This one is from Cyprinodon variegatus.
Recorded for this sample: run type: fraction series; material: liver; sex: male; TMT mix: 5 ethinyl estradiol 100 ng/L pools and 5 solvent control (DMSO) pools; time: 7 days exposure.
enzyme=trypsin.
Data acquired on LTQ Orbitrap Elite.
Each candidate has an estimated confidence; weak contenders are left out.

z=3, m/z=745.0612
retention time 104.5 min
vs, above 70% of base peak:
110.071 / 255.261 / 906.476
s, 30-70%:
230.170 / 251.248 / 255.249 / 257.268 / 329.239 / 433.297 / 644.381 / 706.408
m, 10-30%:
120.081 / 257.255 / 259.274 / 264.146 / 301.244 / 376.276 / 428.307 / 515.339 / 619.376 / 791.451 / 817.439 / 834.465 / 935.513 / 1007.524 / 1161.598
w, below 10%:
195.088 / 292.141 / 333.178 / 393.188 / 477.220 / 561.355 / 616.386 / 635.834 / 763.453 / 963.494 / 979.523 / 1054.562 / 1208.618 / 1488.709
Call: [TMT6plex]-VVSEFDTPGHTQSWGK[TMT6plex]
ID confidence: 99%
Mods: a TMT 6/10/11-plex tag on the N-terminus and a TMT 6/10/11-plex tag on K16
Calculated monoisotopic mass: 2232.1581 Da
Precursor error: +1.7 ppm
Matched intensity: 65%
Backbone bonds with an ion: 14 of 15
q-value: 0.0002
Precursor neutral mass: 2232.162 Da
Ion assignments: imm(H) (110.071) | imm(F) (120.081) | int GH (195.088) | cleaved tag (230.170) | int PGH (292.141) | a(1) (301.244) | b(1) (329.239) | y(1) (376.276) | int TPGH (393.188) | b(2) (428.307) | y(2) (433.297) | b(3) (515.339) | a(4) (616.386) | y(3) (619.376) | b(4) (644.381) | y(4) (706.408) | a(5) (763.453) | b(5) (791.451) | y(5)-NH3 (817.439) | y(5) (834.465) | b(6) (906.476) | y(6) (935.513) | a(7) (979.523) | b(7) (1007.524) | y(7)-H2O (1054.562) | b(9) (1161.598)